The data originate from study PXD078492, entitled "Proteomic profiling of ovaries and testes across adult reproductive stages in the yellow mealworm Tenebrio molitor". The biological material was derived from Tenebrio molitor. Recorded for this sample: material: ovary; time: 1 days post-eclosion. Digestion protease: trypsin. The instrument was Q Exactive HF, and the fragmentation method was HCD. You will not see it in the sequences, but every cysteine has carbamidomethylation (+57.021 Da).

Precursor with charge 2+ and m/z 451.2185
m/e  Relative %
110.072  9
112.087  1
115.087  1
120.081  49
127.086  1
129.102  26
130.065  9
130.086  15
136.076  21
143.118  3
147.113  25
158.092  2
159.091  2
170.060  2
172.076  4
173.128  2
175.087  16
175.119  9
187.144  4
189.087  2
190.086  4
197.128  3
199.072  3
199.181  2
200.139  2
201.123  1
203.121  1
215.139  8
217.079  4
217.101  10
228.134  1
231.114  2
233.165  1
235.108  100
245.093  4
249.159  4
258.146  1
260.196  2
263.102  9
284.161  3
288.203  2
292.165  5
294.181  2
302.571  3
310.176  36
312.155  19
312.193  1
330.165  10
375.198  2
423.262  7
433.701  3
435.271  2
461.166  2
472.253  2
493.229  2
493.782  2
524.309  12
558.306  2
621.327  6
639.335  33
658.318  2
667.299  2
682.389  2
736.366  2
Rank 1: DFDTLYK (confident)
Modifications: none
Calculated monoisotopic mass: 900.4229 Da
Error: -0.5 ppm
Intensity explained: 75%
Bond coverage: 5 of 6
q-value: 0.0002
Protein: Uncharacterized protein (GEV33_011200, A0A8J6HC23)
Neutral mass: 900.422 Da
Explained peaks: a2+ at 235.108 | imm. F at 120.081 | y2+ at 310.176 | y5+ at 639.335 | y1-H2O+ at 129.102 | y1+ at 147.113 | imm. Y at 136.076 | internal DTL-H2O at 312.155 | y1-NH3+ at 130.086 | y4+ at 524.309 | internal DTL at 330.165 | b2+ at 263.102 | internal TL at 215.139 | y3+ at 423.262 | y5-H2O+ at 621.327 | y2-H2O+ at 292.165 | internal TL-CO at 187.144 | b2-H2O+ at 245.093 | internal TL-H2O at 197.128 | b4-H2O+ at 461.166 | internal DTLY at 493.229